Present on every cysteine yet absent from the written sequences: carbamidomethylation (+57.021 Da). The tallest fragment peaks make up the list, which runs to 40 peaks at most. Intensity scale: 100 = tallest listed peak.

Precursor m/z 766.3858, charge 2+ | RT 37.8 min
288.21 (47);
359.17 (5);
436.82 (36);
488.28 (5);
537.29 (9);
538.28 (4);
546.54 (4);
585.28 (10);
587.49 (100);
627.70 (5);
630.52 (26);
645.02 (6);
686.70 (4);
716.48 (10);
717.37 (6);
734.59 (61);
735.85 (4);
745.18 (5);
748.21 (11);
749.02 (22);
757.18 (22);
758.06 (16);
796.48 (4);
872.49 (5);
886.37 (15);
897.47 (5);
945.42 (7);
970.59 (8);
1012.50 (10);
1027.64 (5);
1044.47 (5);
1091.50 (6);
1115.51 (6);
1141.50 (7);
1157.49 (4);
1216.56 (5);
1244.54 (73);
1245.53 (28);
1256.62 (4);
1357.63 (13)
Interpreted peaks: 288.21 y2 | 359.17 b3 | 436.82 y7++ | 488.28 y4 | 587.49 y5 or y10++ | 645.02 y11++ | 716.48 y6 | 717.37 y6 iso1 | 757.18 prec-H2O++ | 872.49 y7 | 945.42 b8 | 970.59 y8-NH3 | 1044.47 b9 | 1115.51 b10 | 1216.56 a11 | 1244.54 b11 | 1245.53 b11 iso1 | 1357.63 b12
Top candidate: GWDSVDREVAEIR
Probability correct: 0.99
PTMs: none; Molecular formula: C65H102N20O23; Monoisotopic mass: 1530.7427 Da; Precursor error: +9.4 ppm; Matched intensity: 61%; Cleavages seen: 9 of 12; Neutral mass: 1530.757 Da

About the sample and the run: Sample conditions: run type: standard; material: synthetic tryptic peptide pool. Instrument used: Orbitrap Fusion ETD. Fragmentation used: CID. Fragment m/z values are accurate only to about 0.5. Material: synthetic peptides.